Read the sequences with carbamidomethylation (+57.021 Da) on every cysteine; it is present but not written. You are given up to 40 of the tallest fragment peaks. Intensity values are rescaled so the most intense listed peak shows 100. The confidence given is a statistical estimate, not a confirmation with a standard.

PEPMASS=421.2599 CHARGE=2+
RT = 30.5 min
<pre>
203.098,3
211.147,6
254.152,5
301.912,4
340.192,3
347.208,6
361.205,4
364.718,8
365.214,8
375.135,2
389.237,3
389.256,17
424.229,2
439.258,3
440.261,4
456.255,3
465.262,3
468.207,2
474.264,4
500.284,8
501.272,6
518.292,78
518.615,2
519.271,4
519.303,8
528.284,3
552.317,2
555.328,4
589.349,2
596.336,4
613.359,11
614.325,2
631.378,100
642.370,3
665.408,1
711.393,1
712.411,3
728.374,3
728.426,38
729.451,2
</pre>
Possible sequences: {"LPLETLR": 0.65, "LPIETLR": 0.35}
Mass alone cannot separate the I and L versions.
Interpreted peaks (top candidate): 211.147 b2, 364.718 y6 2+, 389.256 y3, 500.284 y4-H2O, 501.272 y4-NH3, 518.292 y4, 613.359 y5-H2O, 631.378 y5, 711.393 y6-NH3, 728.426 y6

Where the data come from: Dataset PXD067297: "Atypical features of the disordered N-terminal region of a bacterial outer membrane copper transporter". Taxonomy: Caulobacter vibrioides NA1000. enzyme=trypsin. Instrument = timsTOF Pro.